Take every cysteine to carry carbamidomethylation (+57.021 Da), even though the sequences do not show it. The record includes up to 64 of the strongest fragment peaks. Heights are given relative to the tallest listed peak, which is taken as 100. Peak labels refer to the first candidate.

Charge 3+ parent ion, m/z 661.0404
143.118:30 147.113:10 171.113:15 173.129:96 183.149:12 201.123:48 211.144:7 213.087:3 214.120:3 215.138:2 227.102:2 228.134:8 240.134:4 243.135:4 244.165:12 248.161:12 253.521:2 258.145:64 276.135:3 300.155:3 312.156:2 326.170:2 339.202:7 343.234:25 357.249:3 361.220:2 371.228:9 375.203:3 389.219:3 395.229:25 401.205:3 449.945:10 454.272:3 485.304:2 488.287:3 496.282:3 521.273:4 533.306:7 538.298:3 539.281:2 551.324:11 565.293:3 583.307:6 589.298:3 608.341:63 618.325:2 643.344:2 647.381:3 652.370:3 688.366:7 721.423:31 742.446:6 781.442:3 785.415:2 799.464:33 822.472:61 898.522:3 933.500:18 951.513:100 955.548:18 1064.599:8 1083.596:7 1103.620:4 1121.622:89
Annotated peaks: 147.113 y1+ | 244.165 y2+ | 357.249 y3+ | 485.304 y4+ | 742.446 y7+ | 799.464 y8+ | 955.548 y10+ | 647.381 y13++ | 171.113 b2+ | 228.134 b3+ | 375.203 b4+ | 488.287 b5+ | 688.366 b7+ | 785.415 b8+ | 533.306 y11-H2O++ | 143.118 a2+
Leading candidate: VAGFIAEPIQGVGGTVQLPK - 99%
Modified residues: none; Formula: C91H149N23O26; Error: -2.5 ppm; Matched intensity: 17%; Backbone bonds with an ion: 13 of 19; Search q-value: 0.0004; Source protein: Alanine--glyoxylate aminotransferase 2, mitochondrial (NEMVEDRAFT_v1g214753, A7SMZ4); Protein positions: 234-253; Taxon: Nematostella vectensis

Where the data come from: The origin of the sample is Nematostella vectensis. Protease used: trypsin. Measurements were performed with Q Exactive as the instrument. Note that fragments of known charge are reported as if singly charged.